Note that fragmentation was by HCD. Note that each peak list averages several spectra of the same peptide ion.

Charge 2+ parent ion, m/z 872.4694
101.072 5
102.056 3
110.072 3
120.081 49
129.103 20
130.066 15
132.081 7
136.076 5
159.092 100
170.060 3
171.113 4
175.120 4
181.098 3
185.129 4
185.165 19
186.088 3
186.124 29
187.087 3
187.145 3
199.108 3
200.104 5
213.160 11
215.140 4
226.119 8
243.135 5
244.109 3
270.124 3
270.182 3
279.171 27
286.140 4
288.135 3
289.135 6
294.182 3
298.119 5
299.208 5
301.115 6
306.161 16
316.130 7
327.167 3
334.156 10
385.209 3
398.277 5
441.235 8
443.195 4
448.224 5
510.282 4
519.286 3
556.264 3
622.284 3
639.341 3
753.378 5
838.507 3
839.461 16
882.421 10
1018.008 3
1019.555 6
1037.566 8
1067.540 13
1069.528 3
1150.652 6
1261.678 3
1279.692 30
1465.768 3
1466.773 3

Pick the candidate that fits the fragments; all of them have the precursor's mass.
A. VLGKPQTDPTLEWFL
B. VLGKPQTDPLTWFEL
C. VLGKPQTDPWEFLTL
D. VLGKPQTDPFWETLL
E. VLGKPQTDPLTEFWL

The answer is A. Count of matched b and y ions: 10 for A, 5 for B, 4 for C, 4 for D and 6 for E.

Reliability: confident
Peaks accounted for: W immonium (159.092), F immonium (120.081), b12+ (1279.692), GK internal (186.124), y2+ (279.171), a2+ (185.165), WF-CO internal (306.161), b8+ (839.461), b2+ (213.160), WF internal (334.156), PTLE internal (441.235), b10+ (1037.566), PQ internal (226.119), EW internal (316.130), b11+ (1150.652), b10-H2O+ (1019.555), LE internal (243.135), EW-H2O internal (298.119), LGK internal (299.208), b4+ (398.277), Q immonium (101.072), TL internal (215.140), LG internal (171.113), b10-H2O++ (510.282), PT internal (199.108), PT-H2O internal (181.098), EW-CO internal (288.135), E immonium (102.056), b3+ (270.182), b12-H2O+ (1261.678), b13+ 13C (1466.773), PQT internal (327.167), TL-CO internal (187.145), b13+ (1465.768), b10++ (519.286)